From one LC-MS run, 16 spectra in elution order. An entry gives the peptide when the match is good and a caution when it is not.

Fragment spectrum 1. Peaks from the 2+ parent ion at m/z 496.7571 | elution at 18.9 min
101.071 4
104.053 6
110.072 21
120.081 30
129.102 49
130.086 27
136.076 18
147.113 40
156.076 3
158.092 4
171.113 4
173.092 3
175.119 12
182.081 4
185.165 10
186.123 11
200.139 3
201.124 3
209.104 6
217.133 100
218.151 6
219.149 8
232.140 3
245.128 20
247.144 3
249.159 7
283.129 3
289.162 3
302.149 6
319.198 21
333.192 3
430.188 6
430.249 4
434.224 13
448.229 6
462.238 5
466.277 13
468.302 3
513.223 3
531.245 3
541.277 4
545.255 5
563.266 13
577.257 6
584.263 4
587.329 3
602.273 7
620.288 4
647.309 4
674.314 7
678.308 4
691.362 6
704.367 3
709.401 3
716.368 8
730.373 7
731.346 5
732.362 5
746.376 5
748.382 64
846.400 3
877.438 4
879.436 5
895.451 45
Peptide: PFGKEDTAK
Reliability: 0.99
Backbone bonds with an ion: 8 of 8
Neutral mass: 991.500 Da
Ions assigned: 147.11 (y1), 218.15 (y2), 319.20 (y3), 434.22 (y4), 563.27 (y5), 691.36 (y6), 748.38 (y7), 895.45 (y8), 448.23 (y8++), 245.13 (b2), 302.15 (b3), 430.25 (b4), 674.31 (b6), 846.40 (b8), 129.10 (y1-H2O), 130.09 (y1-NH3), 200.14 (y2-H2O), 201.12 (y2-NH3), 209.10 (y4-NH3++), 545.26 (y5-H2O), 730.37 (y7-H2O), 877.44 (y8-H2O), 541.28 (b5-H2O), 217.13 (a2), 173.09 (internal TA), 186.12 (internal GK), 333.19 (internal FGK), 120.08 (Imm-F)

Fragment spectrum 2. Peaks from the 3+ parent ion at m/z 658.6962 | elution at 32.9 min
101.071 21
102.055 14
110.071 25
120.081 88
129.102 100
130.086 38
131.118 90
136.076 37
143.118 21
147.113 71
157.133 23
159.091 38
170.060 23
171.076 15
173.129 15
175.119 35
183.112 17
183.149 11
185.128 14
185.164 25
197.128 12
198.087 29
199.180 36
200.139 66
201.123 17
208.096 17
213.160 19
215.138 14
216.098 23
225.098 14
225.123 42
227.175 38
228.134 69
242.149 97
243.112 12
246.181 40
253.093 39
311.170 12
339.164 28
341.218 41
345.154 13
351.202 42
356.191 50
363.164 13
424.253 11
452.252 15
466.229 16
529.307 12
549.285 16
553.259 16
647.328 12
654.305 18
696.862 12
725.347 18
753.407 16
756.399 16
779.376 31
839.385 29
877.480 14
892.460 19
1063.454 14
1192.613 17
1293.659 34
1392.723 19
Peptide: LQNILVTGD[Methyl]KVSETSEVK
Reliability: 0.35
Close rivals: LQNILVTGDK[Methyl]VSETSEVK - 0.15; LQNILVTGDKVSETSE[Methyl]VK - 0.15; LQNILVTGDKVSE[Methyl]TSEVK - 0.15
The peaks do not settle the modification site.
Neutral mass: 1973.067 Da
Ions assigned, taking the likeliest candidate: 147.11 (y1), 246.18 (y2), 779.38 (y7), 1192.61 (y11), 1293.66 (y12), 647.33 (y12++), 1392.72 (y13), 696.86 (y13++), 753.41 (y14++), 242.15 (b2), 356.19 (b3), 129.10 (y1-H2O), 130.09 (y1-NH3), 225.12 (b2-NH3), 339.16 (b3-NH3), 452.25 (b4-NH3), 341.22 (internal NIL), 101.07 (Imm-Q), 102.06 (Imm-E)

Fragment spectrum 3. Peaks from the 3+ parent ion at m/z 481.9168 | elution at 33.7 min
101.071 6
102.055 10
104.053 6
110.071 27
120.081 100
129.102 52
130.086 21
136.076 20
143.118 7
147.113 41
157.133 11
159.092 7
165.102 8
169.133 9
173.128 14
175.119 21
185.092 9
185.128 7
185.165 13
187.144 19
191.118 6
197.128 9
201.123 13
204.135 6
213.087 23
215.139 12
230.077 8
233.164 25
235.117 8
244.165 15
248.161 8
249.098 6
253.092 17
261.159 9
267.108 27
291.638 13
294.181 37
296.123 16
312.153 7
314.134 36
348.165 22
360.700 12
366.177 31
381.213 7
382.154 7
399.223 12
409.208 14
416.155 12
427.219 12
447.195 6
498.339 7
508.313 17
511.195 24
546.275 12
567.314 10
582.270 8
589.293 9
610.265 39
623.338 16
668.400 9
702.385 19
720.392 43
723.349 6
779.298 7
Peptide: M[Oxidation]PHEVLPDTIFK via the M+1 peak
Reliability: 0.75
Close rivals: MPH[Oxidation]EVLPDTIFK via the M+1 peak - 0.10; MP[Oxidation]HEVLPDTIFK via the M+1 peak - 0.10
The peaks do not settle the modification site.
Neutral mass: 1442.729 Da (M+1 peak)
Ions assigned, taking the likeliest candidate: 147.11 (y1), 294.18 (y2), 204.14 (y3++), 508.31 (y4), 623.34 (y5), 720.39 (y6), 360.70 (y6++), 382.15 (b3), 511.20 (b4), 610.27 (b5), 723.35 (b6), 129.10 (y1-H2O), 130.09 (y1-NH3), 702.39 (y6-H2O), 447.20 (b4-CH4SO), 582.27 (a5), 296.12 (internal PDT-H2O), 314.13 (internal PDT), 348.17 (internal HEV-H2O), 366.18 (internal HEV), 427.22 (internal LPDT), 102.06 (Imm-E), 104.05 (Imm-M), 110.07 (Imm-H), 120.08 (Imm-F)

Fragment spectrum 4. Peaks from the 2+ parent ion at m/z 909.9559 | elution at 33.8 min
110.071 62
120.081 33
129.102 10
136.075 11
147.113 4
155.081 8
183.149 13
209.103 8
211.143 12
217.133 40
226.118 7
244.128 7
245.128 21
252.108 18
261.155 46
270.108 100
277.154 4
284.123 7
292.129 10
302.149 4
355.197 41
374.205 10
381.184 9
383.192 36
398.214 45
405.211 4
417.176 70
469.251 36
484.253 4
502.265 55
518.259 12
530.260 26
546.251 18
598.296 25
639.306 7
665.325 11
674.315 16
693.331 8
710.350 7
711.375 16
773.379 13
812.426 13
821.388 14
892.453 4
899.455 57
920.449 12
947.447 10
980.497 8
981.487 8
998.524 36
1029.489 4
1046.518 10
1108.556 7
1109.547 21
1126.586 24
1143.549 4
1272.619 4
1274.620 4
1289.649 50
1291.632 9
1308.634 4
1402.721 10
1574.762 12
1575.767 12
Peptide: not identified
Neutral mass: 1817.897 Da

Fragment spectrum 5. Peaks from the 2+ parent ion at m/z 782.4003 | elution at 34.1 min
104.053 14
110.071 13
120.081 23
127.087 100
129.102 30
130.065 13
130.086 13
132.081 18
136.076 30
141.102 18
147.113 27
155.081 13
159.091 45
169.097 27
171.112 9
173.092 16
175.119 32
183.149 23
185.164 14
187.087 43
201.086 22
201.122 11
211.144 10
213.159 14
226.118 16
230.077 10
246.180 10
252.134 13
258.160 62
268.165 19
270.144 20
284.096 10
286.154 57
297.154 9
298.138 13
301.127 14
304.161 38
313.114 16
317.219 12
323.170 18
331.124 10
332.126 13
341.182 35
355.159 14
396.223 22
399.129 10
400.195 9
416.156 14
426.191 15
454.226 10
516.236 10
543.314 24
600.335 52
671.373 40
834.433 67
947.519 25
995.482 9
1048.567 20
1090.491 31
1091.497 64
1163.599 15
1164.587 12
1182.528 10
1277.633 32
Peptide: VWNDTIYAGPEAVK via the M+1 peak
Reliability: 0.99
Backbone bonds with an ion: 11 of 13
Neutral mass: 1562.786 Da (M+1 peak)
Ions assigned: 147.11 (y1), 246.18 (y2), 317.22 (y3), 543.31 (y5), 600.34 (y6), 671.37 (y7), 834.43 (y8), 947.52 (y9), 1048.57 (y10), 1163.60 (y11), 1277.63 (y12), 286.15 (b2), 400.20 (b3), 129.10 (y1-H2O), 130.09 (y1-NH3), 258.16 (a2), 226.12 (internal AGP), 298.14 (internal PEA), 313.11 (internal NDT-H2O), 331.12 (internal NDT), 355.16 (internal AGPE), 416.16 (internal WND), 136.08 (Imm-Y), 159.09 (Imm-W)

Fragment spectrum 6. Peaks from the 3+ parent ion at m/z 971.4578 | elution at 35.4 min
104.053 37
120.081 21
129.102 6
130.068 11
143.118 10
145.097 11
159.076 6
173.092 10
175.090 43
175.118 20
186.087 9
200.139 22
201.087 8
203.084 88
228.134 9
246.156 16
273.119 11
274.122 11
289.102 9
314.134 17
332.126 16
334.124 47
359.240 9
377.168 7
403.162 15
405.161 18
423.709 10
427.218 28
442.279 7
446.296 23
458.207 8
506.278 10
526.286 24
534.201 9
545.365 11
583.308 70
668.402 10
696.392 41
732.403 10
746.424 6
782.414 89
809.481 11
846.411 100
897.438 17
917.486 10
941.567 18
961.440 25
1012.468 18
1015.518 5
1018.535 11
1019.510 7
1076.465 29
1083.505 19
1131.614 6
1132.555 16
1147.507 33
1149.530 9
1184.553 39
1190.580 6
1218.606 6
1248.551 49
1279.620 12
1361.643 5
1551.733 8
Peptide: MAMAETGQGK[Methyl]LFSANITADDPNEM[Oxidation]IAR
Reliability: 0.70
Close rivals: MAMAE[Methyl]TGQGKLFSANITADDPNEM[Oxidation]IAR - 0.15
The peaks do not settle the modification site.
Neutral mass: 2911.352 Da
Ions assigned, taking the likeliest candidate: 175.12 (y1), 246.16 (y2), 359.24 (y3), 506.28 (y4), 846.41 (y7), 423.71 (y7++), 961.44 (y8), 1076.47 (y9), 1147.51 (y10), 1248.55 (y11), 1361.64 (y12), 203.08 (b2), 334.12 (b3), 405.16 (b4), 534.20 (b5), 1132.56 (b11), 1279.62 (b12), 1551.73 (b15), 442.28 (y4-CH4SO), 782.41 (y7-CH4SO), 897.44 (y8-CH4SO), 1012.47 (y9-CH4SO), 1083.51 (y10-CH4SO), 1184.55 (y11-CH4SO), 175.09 (a2), 377.17 (a4), 145.10 (internal TA-CO), 159.08 (internal TG), 173.09 (internal TA), 186.09 (internal GQ), 200.14 (internal GK[Methyl]), 201.09 (internal AE), 228.13 (internal NI), 273.12 (internal SAN), 274.12 (internal AMA), 332.13 (internal MAE), 403.16 (internal AMAE), 104.05 (Imm-M), 120.08 (Imm-F)

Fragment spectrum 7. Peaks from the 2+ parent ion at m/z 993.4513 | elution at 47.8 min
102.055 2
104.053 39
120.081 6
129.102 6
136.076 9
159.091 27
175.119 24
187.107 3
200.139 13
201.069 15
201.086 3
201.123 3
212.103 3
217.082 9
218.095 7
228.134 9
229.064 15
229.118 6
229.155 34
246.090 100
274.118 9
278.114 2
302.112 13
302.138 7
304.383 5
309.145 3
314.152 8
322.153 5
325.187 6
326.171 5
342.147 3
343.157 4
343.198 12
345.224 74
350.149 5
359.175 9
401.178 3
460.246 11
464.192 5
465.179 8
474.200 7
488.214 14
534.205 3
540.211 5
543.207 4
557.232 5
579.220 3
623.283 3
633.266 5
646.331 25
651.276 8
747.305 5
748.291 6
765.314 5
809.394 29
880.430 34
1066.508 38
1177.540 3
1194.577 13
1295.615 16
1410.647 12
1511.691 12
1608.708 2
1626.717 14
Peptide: MNIDTDTQWAYWDGIR via the M+1 peak
Reliability: 0.99
Backbone bonds with an ion: 13 of 15
Neutral mass: 1984.888 Da (M+1 peak)
Ions assigned: 175.12 (y1), 345.22 (y3), 460.25 (y4), 646.33 (y5), 809.39 (y6), 880.43 (y7), 1066.51 (y8), 1194.58 (y9), 1295.62 (y10), 1410.65 (y11), 1511.69 (y12), 1626.72 (y13), 246.09 (b2), 359.18 (b3), 474.20 (b4), 1177.54 (y9-NH3), 1608.71 (y13-H2O), 229.06 (b2-NH3), 342.15 (b3-NH3), 557.23 (b5-H2O), 218.10 (a2), 200.14 (internal NI-CO), 201.12 (internal ID-CO), 217.08 (internal DT), 228.13 (internal NI), 229.12 (internal ID), 274.12 (internal WD-CO), 302.11 (internal WD), 322.15 (internal YW-CO), 350.15 (internal YW), 465.18 (internal YWD), 104.05 (Imm-M), 136.08 (Imm-Y), 159.09 (Imm-W)

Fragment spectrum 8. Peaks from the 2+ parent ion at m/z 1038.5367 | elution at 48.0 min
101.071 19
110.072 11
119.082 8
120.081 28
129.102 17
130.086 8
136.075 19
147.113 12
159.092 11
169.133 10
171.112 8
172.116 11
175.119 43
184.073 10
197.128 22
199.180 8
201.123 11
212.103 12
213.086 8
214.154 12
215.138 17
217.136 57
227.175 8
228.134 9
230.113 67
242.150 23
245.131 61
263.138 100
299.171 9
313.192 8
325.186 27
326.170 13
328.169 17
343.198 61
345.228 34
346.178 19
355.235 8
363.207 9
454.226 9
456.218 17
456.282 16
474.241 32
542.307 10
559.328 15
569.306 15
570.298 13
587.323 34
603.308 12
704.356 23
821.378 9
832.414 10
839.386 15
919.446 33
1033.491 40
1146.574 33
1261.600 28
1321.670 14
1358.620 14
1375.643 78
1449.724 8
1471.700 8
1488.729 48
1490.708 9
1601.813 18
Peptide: MLTQLINDLNSQTEEGIR via the M+1 peak
Reliability: 0.90
Backbone bonds with an ion: 14 of 17
Neutral mass: 2075.059 Da (M+1 peak)
Ions assigned: 175.12 (y1), 345.23 (y3), 603.31 (y5), 704.36 (y6), 832.41 (y7), 919.45 (y8), 1033.49 (y9), 1146.57 (y10), 1261.60 (y11), 1375.64 (y12), 1488.73 (y13), 245.13 (b2), 346.18 (b3), 474.24 (b4), 587.32 (b5), 1358.62 (y12-NH3), 1471.70 (y13-NH3), 328.17 (b3-H2O), 569.31 (b5-H2O), 570.30 (b5-NH3), 217.14 (a2), 559.33 (a5), 171.11 (internal GI), 197.13 (internal LT-H2O), 199.18 (internal LI-CO), 212.10 (internal TQ-H2O), 214.15 (internal QL-CO), 215.14 (internal LT), 227.18 (internal LI), 228.13 (internal IN), 230.11 (internal TQ), 242.15 (internal QL), 325.19 (internal LTQ-H2O), 343.20 (internal LTQ), 355.24 (internal QLI), 456.28 (internal LTQL), 101.07 (Imm-Q)

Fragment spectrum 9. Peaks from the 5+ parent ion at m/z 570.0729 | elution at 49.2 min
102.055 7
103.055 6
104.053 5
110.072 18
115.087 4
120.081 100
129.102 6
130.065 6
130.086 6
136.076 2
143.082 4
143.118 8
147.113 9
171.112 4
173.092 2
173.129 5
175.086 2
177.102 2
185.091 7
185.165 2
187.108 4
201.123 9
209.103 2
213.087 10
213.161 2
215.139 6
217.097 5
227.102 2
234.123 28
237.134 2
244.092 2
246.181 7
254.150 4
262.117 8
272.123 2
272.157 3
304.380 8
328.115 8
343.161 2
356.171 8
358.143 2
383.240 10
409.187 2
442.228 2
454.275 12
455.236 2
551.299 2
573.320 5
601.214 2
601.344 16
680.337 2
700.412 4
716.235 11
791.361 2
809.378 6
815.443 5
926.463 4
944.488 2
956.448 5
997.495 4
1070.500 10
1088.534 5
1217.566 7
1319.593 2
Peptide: NFFE[Methyl]EKGFGFITPDDGSEDVFAHVK
Reliability: 0.30
Close rivals: NFFEE[Methyl]KGFGFITPDDGSEDVFAHVK - 0.30; NFFEEK[Methyl]GFGFITPDDGSEDVFAHVK - 0.25
The peaks do not settle the modification site.
Neutral mass: 2845.328 Da
Ions assigned, taking the likeliest candidate: 147.11 (y1), 246.18 (y2), 383.24 (y3), 454.28 (y4), 601.34 (y5), 201.12 (y5+++), 700.41 (y6), 815.44 (y7), 944.49 (y8), 1088.53 (y10), 262.12 (b2), 409.19 (b3), 809.38 (b6), 1070.50 (b9), 1217.57 (b10), 129.10 (y1-H2O), 130.09 (y1-NH3), 926.46 (y8-H2O), 791.36 (b6-H2O), 234.12 (a2), 185.09 (internal PD-CO), 209.10 (internal AH), 213.09 (internal PD), 215.14 (internal IT), 237.13 (internal HV), 328.12 (internal PDD), 356.17 (internal FAH), 455.24 (internal VFAH), 601.21 (internal PDDGSE), 102.06 (Imm-E), 110.07 (Imm-H), 120.08 (Imm-F)

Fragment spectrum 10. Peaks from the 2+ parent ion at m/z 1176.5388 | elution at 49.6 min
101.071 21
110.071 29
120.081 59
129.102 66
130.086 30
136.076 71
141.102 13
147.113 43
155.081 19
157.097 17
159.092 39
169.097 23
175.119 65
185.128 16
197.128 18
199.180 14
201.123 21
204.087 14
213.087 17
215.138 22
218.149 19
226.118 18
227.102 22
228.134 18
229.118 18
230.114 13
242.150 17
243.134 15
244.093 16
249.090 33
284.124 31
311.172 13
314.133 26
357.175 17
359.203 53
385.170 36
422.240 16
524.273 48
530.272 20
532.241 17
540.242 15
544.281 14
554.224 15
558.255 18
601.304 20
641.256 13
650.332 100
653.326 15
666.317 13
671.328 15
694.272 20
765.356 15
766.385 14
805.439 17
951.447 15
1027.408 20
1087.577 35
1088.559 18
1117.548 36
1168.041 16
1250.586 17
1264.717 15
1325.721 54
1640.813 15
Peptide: TM[Oxidation]VGAGPEINDGEIWDPMGFAK via the M+1 peak
Reliability: 0.85
Backbone bonds with an ion: 8 of 21
Neutral mass: 2351.063 Da (M+1 peak)
Ions assigned: 147.11 (y1), 218.15 (y2), 422.24 (y4), 650.33 (y6), 765.36 (y7), 951.45 (y8), 1250.59 (y11), 249.09 (b2), 129.10 (y1-H2O), 130.09 (y1-NH3), 201.12 (y2-NH3), 226.12 (internal AGP), 228.13 (internal VGA), 284.12 (internal GPE), 357.18 (internal EIN), 120.08 (Imm-F), 159.09 (Imm-W)

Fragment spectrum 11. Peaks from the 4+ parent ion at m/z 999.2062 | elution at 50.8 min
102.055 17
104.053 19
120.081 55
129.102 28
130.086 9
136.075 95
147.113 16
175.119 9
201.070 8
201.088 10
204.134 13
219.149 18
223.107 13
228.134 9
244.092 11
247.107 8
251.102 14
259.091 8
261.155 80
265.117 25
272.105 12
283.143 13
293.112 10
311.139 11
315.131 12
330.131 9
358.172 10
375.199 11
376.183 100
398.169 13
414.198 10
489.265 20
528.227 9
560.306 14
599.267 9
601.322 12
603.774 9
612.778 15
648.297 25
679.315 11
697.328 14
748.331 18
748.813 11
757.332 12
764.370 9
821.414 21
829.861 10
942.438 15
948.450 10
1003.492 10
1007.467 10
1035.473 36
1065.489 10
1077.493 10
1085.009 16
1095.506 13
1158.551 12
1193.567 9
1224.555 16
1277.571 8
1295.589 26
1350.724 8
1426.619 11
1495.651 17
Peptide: EYTFRPTAEEAMSYFVGEGAVENGYKEDGGFAIN[Deamidated]GGK via the M+2 peak
Reliability: 0.90
Backbone bonds with an ion: 20 of 36
Neutral mass: 3992.796 Da (M+2 peak)
Ions assigned: 147.11 (y1), 204.13 (y2), 261.16 (y3), 376.18 (y4), 489.27 (y5), 560.31 (y6), 821.41 (y9), 1065.49 (y11), 1193.57 (y12), 942.44 (y19++), 1035.47 (y21++), 1085.01 (y22++), 1158.55 (y23++), 293.11 (b2), 697.33 (b5), 1095.51 (b9), 1224.56 (b10), 612.78 (b10++), 1295.59 (b11), 648.30 (b11++), 1426.62 (b12), 757.33 (b13++), 129.10 (y1-H2O), 130.09 (y1-NH3), 358.17 (y4-H2O), 679.32 (b5-H2O), 948.45 (b8-H2O), 1077.49 (b9-H2O), 603.77 (b10-H2O++), 1277.57 (b11-H2O), 1495.65 (b13-H2O), 748.33 (b13-H2O++), 748.81 (b13-NH3++), 829.86 (b14-H2O++), 102.06 (a1), 265.12 (a2), 201.09 (internal AE), 223.11 (internal SY-CO), 228.13 (internal GAV), 244.09 (internal EN), 251.10 (internal SY), 259.09 (internal EE), 283.14 (internal YF-CO), 311.14 (internal YF), 315.13 (internal GEGA), 330.13 (internal AEE), 398.17 (internal SYF), 414.20 (internal AVEN), 528.23 (internal PTAEE), 599.27 (internal PTAEEA), 104.05 (Imm-M), 120.08 (Imm-F), 136.08 (Imm-Y)

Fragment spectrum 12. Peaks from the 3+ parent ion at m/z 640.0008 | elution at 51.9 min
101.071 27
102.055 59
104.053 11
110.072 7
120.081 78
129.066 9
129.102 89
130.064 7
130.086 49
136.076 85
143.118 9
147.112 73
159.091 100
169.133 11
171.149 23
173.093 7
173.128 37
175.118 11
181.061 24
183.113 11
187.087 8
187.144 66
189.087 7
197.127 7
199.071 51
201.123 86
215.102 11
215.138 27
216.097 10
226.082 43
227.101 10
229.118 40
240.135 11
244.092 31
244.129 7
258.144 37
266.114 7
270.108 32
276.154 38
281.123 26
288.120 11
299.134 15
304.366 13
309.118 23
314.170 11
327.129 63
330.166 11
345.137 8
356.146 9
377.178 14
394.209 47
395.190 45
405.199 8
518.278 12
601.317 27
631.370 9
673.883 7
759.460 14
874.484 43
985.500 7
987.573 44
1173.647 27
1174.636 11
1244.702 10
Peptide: no reliable match
Neutral mass: 1916.981 Da

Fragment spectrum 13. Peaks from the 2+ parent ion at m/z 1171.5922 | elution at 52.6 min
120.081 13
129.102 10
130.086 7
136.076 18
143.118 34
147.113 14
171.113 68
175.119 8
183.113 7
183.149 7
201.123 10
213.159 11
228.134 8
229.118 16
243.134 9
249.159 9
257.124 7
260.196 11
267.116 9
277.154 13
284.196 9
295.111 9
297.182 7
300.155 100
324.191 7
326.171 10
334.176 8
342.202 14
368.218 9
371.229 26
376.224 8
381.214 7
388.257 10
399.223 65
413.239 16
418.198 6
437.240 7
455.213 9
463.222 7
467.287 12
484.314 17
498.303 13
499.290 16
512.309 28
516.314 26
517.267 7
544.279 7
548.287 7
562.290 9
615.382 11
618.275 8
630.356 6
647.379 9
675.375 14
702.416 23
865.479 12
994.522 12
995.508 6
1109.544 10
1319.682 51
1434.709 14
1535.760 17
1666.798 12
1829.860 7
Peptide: GLEVLYMTDPIDEYSVQQLK via the M+1 peak
Reliability: 0.99
Backbone bonds with an ion: 17 of 19
Neutral mass: 2341.170 Da (M+1 peak)
Ions assigned: 147.11 (y1), 260.20 (y2), 388.26 (y3), 516.31 (y4), 615.38 (y5), 702.42 (y6), 865.48 (y7), 994.52 (y8), 1109.54 (y9), 1319.68 (y11), 1434.71 (y12), 1535.76 (y13), 1666.80 (y14), 1829.86 (y15), 171.11 (b2), 300.16 (b3), 399.22 (b4), 512.31 (b5), 675.38 (b6), 129.10 (y1-H2O), 130.09 (y1-NH3), 371.23 (y3-NH3), 498.30 (y4-H2O), 499.29 (y4-NH3), 381.21 (b4-H2O), 143.12 (a2), 484.31 (a5), 647.38 (a6), 201.12 (internal EV-CO), 213.16 (internal VL), 228.13 (internal VQ), 229.12 (internal EV), 243.13 (internal LE), 249.16 (internal LY-CO), 257.12 (internal QQ), 267.12 (internal YM-CO), 277.15 (internal LY), 295.11 (internal YM), 324.19 (internal LEV-H2O), 326.17 (internal DPI), 342.20 (internal LEV), 376.22 (internal VLY), 455.21 (internal PIDE), 618.28 (internal PIDEY), 136.08 (Imm-Y)

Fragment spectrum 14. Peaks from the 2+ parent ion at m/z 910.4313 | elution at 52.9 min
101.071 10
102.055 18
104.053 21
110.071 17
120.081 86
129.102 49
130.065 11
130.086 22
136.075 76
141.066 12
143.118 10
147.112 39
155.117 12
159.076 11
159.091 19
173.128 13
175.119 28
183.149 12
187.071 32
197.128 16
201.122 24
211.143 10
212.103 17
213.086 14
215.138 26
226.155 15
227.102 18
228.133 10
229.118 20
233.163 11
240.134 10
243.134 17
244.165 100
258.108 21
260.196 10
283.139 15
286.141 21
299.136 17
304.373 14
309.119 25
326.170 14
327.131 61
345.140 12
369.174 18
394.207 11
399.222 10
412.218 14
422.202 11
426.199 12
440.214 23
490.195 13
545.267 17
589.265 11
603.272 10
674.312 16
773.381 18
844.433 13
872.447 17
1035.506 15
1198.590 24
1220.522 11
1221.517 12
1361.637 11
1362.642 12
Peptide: EGASIYYYVVEWDPK via the M+1 peak
Reliability: 0.99
Backbone bonds with an ion: 11 of 14
Neutral mass: 1818.848 Da (M+1 peak)
Ions assigned: 147.11 (y1), 244.17 (y2), 545.27 (y4), 674.31 (y5), 773.38 (y6), 872.45 (y7), 1035.51 (y8), 1361.64 (y10), 187.07 (b2), 258.11 (b3), 345.14 (b4), 129.10 (y1-H2O), 130.09 (y1-NH3), 226.16 (y2-H2O), 327.13 (b4-H2O), 440.21 (b5-H2O), 603.27 (b6-H2O), 102.06 (a1), 159.08 (a2), 173.13 (internal SI-CO), 201.12 (internal SI), 213.09 (internal DP), 229.12 (internal VE), 426.20 (internal YYV), 490.20 (internal YYY), 589.27 (internal YYYV), 136.08 (Imm-Y), 159.09 (Imm-W), 1362.64 (y10 iso1)

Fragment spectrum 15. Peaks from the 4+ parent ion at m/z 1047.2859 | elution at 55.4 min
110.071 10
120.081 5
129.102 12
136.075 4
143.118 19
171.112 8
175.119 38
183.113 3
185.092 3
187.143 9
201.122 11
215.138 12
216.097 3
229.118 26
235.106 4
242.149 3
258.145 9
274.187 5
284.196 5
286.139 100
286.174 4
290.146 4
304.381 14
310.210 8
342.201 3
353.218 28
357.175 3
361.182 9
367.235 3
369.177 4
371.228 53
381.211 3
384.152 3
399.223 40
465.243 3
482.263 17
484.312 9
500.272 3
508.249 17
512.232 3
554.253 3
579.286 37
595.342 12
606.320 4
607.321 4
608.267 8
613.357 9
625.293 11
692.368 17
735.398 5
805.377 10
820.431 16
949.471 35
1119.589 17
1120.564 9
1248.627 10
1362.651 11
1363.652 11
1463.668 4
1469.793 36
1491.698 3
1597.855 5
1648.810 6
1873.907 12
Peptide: LDGILTLVDAAHIIQHLDDEKPEGVENEAVEQIAFADR via the M+2 peak
Reliability: 0.85
Backbone bonds with an ion: 17 of 37
Neutral mass: 4185.114 Da (M+2 peak)
Ions assigned: 175.12 (y1), 290.15 (y2), 361.18 (y3), 508.25 (y4), 579.29 (y5), 692.37 (y6), 820.43 (y7), 949.47 (y8), 1119.59 (y10), 1248.63 (y11), 1362.65 (y12), 1491.70 (y13), 1873.91 (y17), 229.12 (b2), 286.14 (b3), 399.22 (b4), 613.36 (b6), 381.21 (b4-H2O), 595.34 (b6-H2O), 201.12 (a2), 258.15 (a3), 371.23 (a4), 143.12 (internal GI-CO), 171.11 (internal GI), 187.14 (internal LT-CO), 215.14 (internal LT), 242.15 (internal IQ), 284.20 (internal GIL), 357.18 (internal VEQ), 512.23 (internal PEGVE), 110.07 (Imm-H), 120.08 (Imm-F), 1363.65 (y12 iso1)

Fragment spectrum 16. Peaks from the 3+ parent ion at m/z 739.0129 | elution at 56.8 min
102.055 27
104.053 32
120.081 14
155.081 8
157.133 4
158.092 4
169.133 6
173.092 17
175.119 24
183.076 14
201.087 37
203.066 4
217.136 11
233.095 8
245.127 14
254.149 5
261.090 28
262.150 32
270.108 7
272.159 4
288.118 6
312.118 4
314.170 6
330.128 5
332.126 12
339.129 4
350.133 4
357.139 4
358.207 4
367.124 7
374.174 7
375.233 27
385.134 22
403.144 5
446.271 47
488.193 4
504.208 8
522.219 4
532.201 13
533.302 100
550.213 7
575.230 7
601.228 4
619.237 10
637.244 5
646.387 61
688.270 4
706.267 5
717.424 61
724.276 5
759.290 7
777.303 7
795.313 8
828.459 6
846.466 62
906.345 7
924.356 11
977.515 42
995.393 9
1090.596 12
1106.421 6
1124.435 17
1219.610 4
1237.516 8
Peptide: EASDFSSAEAQ[Deamidated]LMEALSALSR via the M+1 peak
Reliability: 0.90
Backbone bonds with an ion: 19 of 20
Neutral mass: 2214.017 Da (M+1 peak)
Ions assigned: 175.12 (y1), 262.15 (y2), 375.23 (y3), 446.27 (y4), 533.30 (y5), 646.39 (y6), 717.42 (y7), 846.47 (y8), 1090.60 (y10), 201.09 (b2), 288.12 (b3), 403.14 (b4), 550.21 (b5), 637.24 (b6), 724.28 (b7), 795.31 (b8), 924.36 (b9), 995.39 (b10), 1124.44 (b11), 1237.52 (b12), 158.09 (y1-NH3), 358.21 (y3-NH3), 828.46 (y8-H2O), 183.08 (b2-H2O), 270.11 (b3-H2O), 385.13 (b4-H2O), 532.20 (b5-H2O), 619.24 (b6-H2O), 706.27 (b7-H2O), 777.30 (b8-H2O), 906.35 (b9-H2O), 1106.42 (b11-H2O), 102.06 (a1), 173.09 (a2), 522.22 (a5), 203.07 (internal SD), 233.10 (internal ME-CO), 254.15 (internal ALS-H2O), 261.09 (internal ME), 272.16 (internal ALS), 312.12 (internal EAQ[Deamidated]-H2O), 314.17 (internal AQ[Deamidated]L), 330.13 (internal EAQ[Deamidated]), 332.13 (internal MEA), 350.13 (internal SDF), 374.17 (internal Q[Deamidated]LM), 104.05 (Imm-M), 120.08 (Imm-F)

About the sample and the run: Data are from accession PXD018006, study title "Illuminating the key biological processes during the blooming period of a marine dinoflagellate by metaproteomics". The sample is from Prorocentrum donghaiense. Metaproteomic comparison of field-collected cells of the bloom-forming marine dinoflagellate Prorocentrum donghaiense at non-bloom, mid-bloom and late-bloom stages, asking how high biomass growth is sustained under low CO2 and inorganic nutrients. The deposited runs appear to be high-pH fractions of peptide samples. The sample: material: cells (field phytoplankton); setting: coastal sea, dinoflagellate bloom area; extract: tryptic peptides, high-pH reversed-phase fraction. Proteolytic enzyme: trypsin. Acquisition: HCD on Q Exactive HF.